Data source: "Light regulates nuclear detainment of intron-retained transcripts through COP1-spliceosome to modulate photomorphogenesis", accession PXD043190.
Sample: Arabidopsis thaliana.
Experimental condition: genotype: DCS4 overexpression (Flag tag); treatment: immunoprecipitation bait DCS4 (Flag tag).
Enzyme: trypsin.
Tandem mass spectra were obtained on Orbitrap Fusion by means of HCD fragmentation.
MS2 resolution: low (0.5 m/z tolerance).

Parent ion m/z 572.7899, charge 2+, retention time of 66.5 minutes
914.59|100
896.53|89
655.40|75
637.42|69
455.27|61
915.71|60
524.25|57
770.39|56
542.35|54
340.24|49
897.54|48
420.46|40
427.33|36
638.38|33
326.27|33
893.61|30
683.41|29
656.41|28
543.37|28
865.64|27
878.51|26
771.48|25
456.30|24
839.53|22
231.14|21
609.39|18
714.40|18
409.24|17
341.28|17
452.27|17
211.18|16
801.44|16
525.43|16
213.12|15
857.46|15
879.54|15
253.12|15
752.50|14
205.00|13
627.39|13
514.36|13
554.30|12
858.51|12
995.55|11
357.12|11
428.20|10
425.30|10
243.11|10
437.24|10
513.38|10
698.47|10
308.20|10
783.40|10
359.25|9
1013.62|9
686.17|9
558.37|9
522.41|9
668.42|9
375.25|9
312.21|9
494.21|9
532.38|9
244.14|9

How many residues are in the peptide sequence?
11 residues long.

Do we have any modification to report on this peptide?
No, none to report.

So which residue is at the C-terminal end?
L/I (leucine or isoleucine).

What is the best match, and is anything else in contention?
DPLESIDSGVL
Confidence: high, 99%

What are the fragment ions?
231.14 -> y(2), 375.25 -> y(4), 213.12 -> b(2), 326.27 -> b(3), 455.27 -> b(4), 542.35 -> b(5), 655.40 -> b(6), 770.39 -> b(7), 857.46 -> b(8), 1013.62 -> b(10), 801.44 -> y(8)-H2O, 308.20 -> b(3)-H2O, 437.24 -> b(4)-H2O, 524.25 -> b(5)-H2O, 637.42 -> b(6)-H2O, 752.50 -> b(7)-H2O, 839.53 -> b(8)-H2O, 995.55 -> b(10)-H2O, 427.33 -> a(4), 514.36 -> a(5), 627.39 -> a(6), 456.30 -> b(4) isotope, 525.43 -> b(5)-H2O isotope, 638.38 -> b(6)-H2O isotope, 656.41 -> b(6) isotope, 771.48 -> b(7) isotope

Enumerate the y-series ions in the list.
y2 and y4.

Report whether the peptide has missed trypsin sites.
The peptide contains none.

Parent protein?
Magnesium-chelatase subunit ChlI-1, chloroplastic (CHLI1, P16127), residues 404 to 414; number of other genes with the same peptide: 1.

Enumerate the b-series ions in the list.
b2, b3, b4, b5, b6, b7, b8 and b10.